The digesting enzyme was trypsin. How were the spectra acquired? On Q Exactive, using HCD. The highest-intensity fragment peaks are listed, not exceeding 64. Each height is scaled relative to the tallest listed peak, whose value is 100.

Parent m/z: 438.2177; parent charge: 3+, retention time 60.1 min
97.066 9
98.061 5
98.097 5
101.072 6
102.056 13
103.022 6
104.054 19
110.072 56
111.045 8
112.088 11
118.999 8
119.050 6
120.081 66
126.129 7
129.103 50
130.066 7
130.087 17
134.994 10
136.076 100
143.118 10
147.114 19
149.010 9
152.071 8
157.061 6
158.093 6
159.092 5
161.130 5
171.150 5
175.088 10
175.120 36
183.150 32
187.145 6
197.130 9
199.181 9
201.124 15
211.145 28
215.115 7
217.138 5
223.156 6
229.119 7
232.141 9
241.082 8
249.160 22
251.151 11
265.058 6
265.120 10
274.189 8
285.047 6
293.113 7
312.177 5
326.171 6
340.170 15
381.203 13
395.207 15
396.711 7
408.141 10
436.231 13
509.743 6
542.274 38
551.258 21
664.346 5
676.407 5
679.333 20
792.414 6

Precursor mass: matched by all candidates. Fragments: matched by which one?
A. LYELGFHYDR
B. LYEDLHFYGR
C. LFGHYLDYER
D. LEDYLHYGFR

Which one? B, LYEDLHFYGR.

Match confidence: 0.99
Peaks accounted for:
102.056 Imm-E
110.072 Imm-H
112.088 Imm-R-NH3
120.081 Imm-F
136.076 Imm-Y
158.093 y1-NH3
175.120 y1
201.124 internal DL-CO
215.115 y2-NH3
223.156 internal LH-CO
229.119 internal DL
232.141 y2
249.160 a2
251.151 internal LH
265.120 internal YE-CO
293.113 internal YE
340.170 y5++
395.207 y3
396.711 y6++
408.141 internal YED
509.743 y8-H2O++
542.274 y4
679.333 y5
792.414 y6